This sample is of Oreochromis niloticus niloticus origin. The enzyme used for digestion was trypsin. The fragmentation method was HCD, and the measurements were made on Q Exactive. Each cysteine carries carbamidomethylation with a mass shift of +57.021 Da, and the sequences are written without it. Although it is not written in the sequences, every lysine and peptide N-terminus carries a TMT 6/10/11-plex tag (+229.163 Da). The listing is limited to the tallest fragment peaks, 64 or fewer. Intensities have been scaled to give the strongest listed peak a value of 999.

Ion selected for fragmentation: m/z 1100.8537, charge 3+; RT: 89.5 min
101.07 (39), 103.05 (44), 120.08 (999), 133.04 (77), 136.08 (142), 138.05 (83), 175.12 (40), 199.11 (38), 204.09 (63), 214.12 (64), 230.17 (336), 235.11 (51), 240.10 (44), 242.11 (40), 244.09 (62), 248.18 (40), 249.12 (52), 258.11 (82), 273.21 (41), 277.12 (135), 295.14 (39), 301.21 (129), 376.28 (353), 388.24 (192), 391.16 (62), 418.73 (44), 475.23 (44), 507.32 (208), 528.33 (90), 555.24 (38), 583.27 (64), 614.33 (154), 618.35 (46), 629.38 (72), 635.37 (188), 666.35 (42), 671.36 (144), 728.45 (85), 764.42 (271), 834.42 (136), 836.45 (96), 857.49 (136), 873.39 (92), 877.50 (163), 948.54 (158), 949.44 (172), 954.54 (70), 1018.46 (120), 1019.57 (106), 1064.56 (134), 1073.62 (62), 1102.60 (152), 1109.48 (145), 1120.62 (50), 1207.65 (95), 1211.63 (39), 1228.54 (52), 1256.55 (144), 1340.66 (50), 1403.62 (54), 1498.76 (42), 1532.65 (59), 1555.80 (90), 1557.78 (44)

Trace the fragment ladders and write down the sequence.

Precursor (3+) at m/z 1100.8537: neutral mass 3299.539 Da.

y ions in order from the C-terminus, measured from water plus a proton (19.018):
y1 376.28: +357.26 = K(+229.16)
y2 507.32: +131.04 = M
y3 635.37: +128.05 = Q
y4 764.42: +129.05 = E
y5 877.50: +113.08 = L/I
y6 948.54: +71.04 = A
y7 1019.57: +71.03 = A
y8 1120.62: +101.05 = T
y9 1207.65: +87.03 = S
y 1555.80: +348.15 = a stretch of undetermined residues
Delta mass, final y ion to intact peptide (MH+): 1744.75 = a stretch of undetermined residues

From a start of one proton (1.007), the b ions read from the N-terminal end:
b1 301.21: +300.20 = A with the terminal +229.16
b2 388.24: +87.03 = S
b4 614.33: +226.09 = possibly E + P (order not shown)
b5 671.36: +57.03 = G
b6 834.42: +163.06 = Y
b7 949.44: +115.02 = D
b8 1109.48: +160.04 = C(+57.02)
b9 1256.55: +147.07 = F
b10 1403.62: +147.07 = F
b11 1532.65: +129.03 = E

The complement of y 1555.80 lies 213.10 from b 1532.65: possibly G + R, or N + V (order not shown)

From these steps alone: AS<gap 226.09>GYDCFFE<gap 213.10><gap 348.15>STAALEQMK. L stands for leucine or isoleucine, which have the same mass.

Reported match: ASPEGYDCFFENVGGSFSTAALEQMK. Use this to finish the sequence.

226.09 Da is PE, whose residues add up to 226.095.
213.10 Da is NV, whose residues add up to 213.111.
348.15 Da is GGSF, whose residues add up to 348.143.
Peptide mass: 3299.552 Da (calculated).

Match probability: 99%
Fragment annotation: 101.07 (immonium Q), 120.08 (immonium F), 133.04 (immonium C(cam)), 136.08 (immonium Y), 214.12 (internal NV), 230.17 (intact tag), 235.11 (internal SF), 240.10 (internal EQ-H2O), 244.09 (internal EN), 249.12 (internal FE-CO), 258.11 (internal EQ), 273.21 (a1), 277.12 (internal FE), 295.14 (internal FF), 301.21 (b1), 376.28 (y1), 388.24 (b2), 391.16 (internal FEN), 507.32 (y2), 614.33 (b4), 618.35 (y3-NH3), 635.37 (y3), 671.36 (b5), 764.42 (y4), 834.42 (b6), 877.50 (y5), 948.54 (y6), 949.44 (b7), 1019.57 (y7), 1109.48 (b8), 1120.62 (y8), 1207.65 (y9), 1228.54 (a9), 1256.55 (b9), 1403.62 (b10), 1532.65 (b11), 1555.80 (y13)